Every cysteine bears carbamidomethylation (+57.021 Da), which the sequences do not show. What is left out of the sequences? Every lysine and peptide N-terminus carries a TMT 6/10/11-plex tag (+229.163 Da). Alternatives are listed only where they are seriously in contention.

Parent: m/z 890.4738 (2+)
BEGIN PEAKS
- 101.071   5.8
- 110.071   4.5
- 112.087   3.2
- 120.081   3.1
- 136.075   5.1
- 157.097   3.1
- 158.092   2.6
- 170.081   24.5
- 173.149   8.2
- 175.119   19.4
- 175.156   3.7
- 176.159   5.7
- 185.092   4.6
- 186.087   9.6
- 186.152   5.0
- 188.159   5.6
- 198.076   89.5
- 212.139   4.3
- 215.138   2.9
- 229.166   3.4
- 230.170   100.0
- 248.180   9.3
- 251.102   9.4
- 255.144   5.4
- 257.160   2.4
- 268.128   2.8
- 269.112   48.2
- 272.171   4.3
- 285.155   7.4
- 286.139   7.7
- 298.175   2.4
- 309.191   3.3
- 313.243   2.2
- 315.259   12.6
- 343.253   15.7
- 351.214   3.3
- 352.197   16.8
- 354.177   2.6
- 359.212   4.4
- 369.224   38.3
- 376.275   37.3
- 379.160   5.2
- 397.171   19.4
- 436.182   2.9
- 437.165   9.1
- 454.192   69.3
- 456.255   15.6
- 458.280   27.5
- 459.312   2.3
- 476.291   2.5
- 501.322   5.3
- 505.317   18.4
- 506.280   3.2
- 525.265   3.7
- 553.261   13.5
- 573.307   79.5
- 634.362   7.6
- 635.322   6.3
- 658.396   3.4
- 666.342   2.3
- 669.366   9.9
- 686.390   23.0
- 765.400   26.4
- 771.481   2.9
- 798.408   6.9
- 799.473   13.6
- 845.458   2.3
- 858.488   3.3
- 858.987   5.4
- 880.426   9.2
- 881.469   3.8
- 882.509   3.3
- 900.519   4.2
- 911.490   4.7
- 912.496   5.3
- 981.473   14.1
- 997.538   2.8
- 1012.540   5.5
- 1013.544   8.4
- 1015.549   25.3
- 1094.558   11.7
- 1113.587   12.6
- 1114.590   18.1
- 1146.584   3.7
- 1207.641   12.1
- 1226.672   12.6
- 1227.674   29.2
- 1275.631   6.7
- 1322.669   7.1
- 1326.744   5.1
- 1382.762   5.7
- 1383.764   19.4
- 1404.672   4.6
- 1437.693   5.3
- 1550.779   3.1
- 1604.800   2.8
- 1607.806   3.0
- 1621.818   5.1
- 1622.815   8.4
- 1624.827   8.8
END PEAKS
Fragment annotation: y1 +K at 376.275; y2 +E at 505.317; y3 +E at 634.362; y4 +M at 765.400; y5 +D at 880.426; y6 +T at 981.473; y7 +L at 1094.558; y8 +I at 1207.641; y9 +D at 1322.669; y10 +D at 1437.693; b1 +L at 343.253; b2 +D at 458.280; b3 +D at 573.307; b4 +I at 686.390; b5 +L at 799.473; b6 +T at 900.519; b7 +D at 1015.549; b8 +M at 1146.584; b9 +E at 1275.631; b10 +E at 1404.672; b6-H2O at 882.509; b7-H2O at 997.538; a1 at 315.259; a4 at 658.396; a5 at 771.481; precursor-H2O++ at 881.469; cleaved tag at 230.170
Peptide call: LDDILTDMEEK
Conf.: 0.99
Mods: only the fixed ones; Theoretical neutral mass: 1778.9378 Da; Share of listed intensity explained: 40%; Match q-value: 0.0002; Source protein: 5-phosphohydroxy-L-lysine phospho-lyase (Phykpl, Q8R1K4); Taxon: Mus musculus; Neutral mass: 1778.933 Da; Residues the ladder does not order: none

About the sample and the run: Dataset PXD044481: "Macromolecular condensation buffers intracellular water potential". Taxon: Mus musculus. Sample details: material: primary lung fibroblasts; tmt channels: control, hypoosmotic, hyperosmotic, low temperature, high temperature (duplicates) mixed in one run. The enzyme used for digestion was trypsin. Fragment spectra were generated by HCD and measured on Q Exactive.